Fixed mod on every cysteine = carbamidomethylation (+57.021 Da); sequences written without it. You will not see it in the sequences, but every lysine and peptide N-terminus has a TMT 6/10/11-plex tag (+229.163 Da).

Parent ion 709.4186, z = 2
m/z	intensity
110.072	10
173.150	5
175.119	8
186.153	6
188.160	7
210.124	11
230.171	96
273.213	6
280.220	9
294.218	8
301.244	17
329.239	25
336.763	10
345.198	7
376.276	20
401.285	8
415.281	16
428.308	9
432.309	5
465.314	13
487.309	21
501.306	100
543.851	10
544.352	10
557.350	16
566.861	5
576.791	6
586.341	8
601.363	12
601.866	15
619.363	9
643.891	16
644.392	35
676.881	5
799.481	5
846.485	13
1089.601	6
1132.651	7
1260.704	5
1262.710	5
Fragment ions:
- intact tag, 230.171
- a1, 301.244
- b1, 329.239
- y1, 376.276
- b2, 428.308
- y2-H2O, 487.309
- b3, 557.350
- y3, 619.363
- b5, 799.481
- y7, 1089.601
Suggested sequence: VVELENEK
Reliability: 99%
Mods: only the fixed ones; Precursor mass error: -0.2 ppm; Residues the ladder does not order: L4-E5, N6-E7

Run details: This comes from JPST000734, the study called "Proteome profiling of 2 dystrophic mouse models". The sample was prepared from Mus musculus. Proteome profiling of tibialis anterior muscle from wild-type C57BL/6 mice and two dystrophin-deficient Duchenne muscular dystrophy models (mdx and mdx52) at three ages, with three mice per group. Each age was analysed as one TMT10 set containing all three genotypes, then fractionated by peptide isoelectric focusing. The sample: strain: C57BL/6 background; material: tibialis anterior muscle; health: mixed: healthy and Duchenne muscular dystrophy models; time: 80 weeks of age; multiplexed genotypes: wild type, mdx, mdx52 (3 mice each); fraction: IEF fraction 40. The proteins underwent trypsin digestion. The fragmentation method was HCD, and the measurements were made on Q Exactive.